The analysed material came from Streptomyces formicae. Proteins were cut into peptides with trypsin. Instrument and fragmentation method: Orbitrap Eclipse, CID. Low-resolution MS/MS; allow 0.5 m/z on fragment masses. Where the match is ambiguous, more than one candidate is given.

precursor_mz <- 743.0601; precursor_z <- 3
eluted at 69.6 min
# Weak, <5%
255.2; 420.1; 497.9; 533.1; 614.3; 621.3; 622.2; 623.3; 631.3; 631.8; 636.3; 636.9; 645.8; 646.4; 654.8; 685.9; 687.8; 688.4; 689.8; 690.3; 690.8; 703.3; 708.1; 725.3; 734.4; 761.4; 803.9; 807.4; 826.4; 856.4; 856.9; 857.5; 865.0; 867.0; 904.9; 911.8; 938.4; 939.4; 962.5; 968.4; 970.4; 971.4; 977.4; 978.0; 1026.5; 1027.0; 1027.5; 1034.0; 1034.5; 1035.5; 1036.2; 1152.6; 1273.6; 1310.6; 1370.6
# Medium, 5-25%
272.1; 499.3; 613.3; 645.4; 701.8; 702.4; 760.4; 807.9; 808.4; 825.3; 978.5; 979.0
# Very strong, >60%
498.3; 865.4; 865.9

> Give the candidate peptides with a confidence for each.
[TMTpro]-DLLGGPPPTHLPDDPEPR
How sure: 0.99

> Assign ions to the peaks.
- 272.1: y2
- 498.3: y4
- 613.3: y5
- 825.3: y7
- 938.4: y8
- 1273.6: y11
- 1370.6: y12
- 734.4: y13^2
- 760.4: b5
- 1152.6: b9
- 645.4: b10^2
- 701.8: b11^2
- 807.9: b13^2
- 865.4: b14^2
- 978.5: b16^2
- 1027.0: b17^2
- 1034.5: b8-NH3
- 856.4: b14-H2O^2
- 499.3: y4 13C
- 614.3: y5 13C
- 761.4: b5 13C
- 826.4: y7 13C
- 939.4: y8 13C
- 1035.5: b8-NH3 13C